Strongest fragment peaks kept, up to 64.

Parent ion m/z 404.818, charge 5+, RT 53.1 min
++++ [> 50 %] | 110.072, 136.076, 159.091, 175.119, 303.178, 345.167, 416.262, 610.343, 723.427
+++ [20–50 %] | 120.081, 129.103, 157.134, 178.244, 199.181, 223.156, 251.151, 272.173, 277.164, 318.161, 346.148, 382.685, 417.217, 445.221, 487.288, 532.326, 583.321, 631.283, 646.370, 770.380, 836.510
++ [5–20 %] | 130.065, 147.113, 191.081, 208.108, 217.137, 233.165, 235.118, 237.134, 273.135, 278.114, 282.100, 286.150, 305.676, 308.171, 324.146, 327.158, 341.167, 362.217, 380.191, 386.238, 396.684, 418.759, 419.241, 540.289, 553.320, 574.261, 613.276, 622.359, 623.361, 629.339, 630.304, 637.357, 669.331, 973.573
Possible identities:
1. QPHVEGVNWHLIGHLQR: 99%
PTMs: none; Formula: C91H138N30O23; Calculated mass: 2019.0551 Da; Intensity explained: 57%; Bonds covered: 9 of 16; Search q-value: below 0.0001; Taxon: Moorella thermoacetica; Residues whose order the peaks leave open: Q1-V7, N8-W9
Assigned peaks: 175.119 -> y1; 303.178 -> y2; 416.262 -> y3; 553.320 -> y4; 277.164 -> y4 2+; 610.343 -> y5; 305.676 -> y5 2+; 723.427 -> y6; 362.217 -> y6 2+; 836.510 -> y7; 418.759 -> y7 2+; 973.573 -> y8; 487.288 -> y8 2+; 637.357 -> y10 2+; 286.150 -> y2-NH3; 208.108 -> b2-H2O; 345.167 -> b3-H2O; 346.148 -> b3-NH3; 445.221 -> b4-NH3; 574.261 -> b5-NH3; 630.304 -> b6-H2O; 631.283 -> b6-NH3; 223.156 -> internal-HL-CO; 235.118 -> internal-PH; 237.134 -> internal-HV; 251.151 -> internal-HL; 308.171 -> internal-IGH; 324.146 -> internal-WH; 110.072 -> immonium H; 159.091 -> immonium W

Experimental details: Taxonomy: Moorella thermoacetica ATCC 39073. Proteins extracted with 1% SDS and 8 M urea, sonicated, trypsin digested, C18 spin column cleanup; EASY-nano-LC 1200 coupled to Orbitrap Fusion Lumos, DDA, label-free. Sample conditions: strain: ATCC 39073. The protease used was trypsin. These are HCD spectra acquired on Orbitrap Fusion Lumos.